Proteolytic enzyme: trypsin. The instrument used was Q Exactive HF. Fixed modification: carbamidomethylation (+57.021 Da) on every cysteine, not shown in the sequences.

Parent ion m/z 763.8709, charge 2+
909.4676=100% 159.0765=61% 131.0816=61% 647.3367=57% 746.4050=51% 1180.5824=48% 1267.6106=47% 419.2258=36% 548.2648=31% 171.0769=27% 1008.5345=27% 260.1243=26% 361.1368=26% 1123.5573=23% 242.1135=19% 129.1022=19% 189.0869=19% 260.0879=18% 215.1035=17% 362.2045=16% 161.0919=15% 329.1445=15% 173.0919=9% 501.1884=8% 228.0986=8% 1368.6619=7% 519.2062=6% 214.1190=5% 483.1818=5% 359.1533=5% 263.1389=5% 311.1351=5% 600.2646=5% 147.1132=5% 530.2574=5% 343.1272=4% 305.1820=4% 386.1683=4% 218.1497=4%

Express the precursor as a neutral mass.
1525.727 Da = 2 × (m/z − 1.00728).

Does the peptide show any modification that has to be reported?
No, none to report.

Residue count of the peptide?
It has 16 residues.

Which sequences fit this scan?
* SATSGDVYVVEGGSAK [0.99]

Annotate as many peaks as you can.
147.1132 (y1); 218.1497 (y2); 305.1820 (y3); 362.2045 (y4); 419.2258 (y5); 548.2648 (y6); 647.3367 (y7); 746.4050 (y8); 909.4676 (y9); 1008.5345 (y10); 1123.5573 (y11); 1180.5824 (y12); 1267.6106 (y13); 1368.6619 (y14); 159.0765 (b2); 260.1243 (b3); 519.2062 (b6); 129.1022 (y1-H2O); 530.2574 (y6-H2O); 242.1135 (b3-H2O); 329.1445 (b4-H2O); 386.1683 (b5-H2O); 501.1884 (b6-H2O); 600.2646 (b7-H2O); 131.0816 (a2); 161.0919 (internal-TS-CO); 171.0769 (internal-TS-H2O); 173.0919 (internal-AT); 189.0869 (internal-TS); 215.1035 (internal-DV); 260.0879 (internal-SGD); 263.1389 (internal-VY); 359.1533 (internal-SGDV); 361.1368 (internal-TSGD)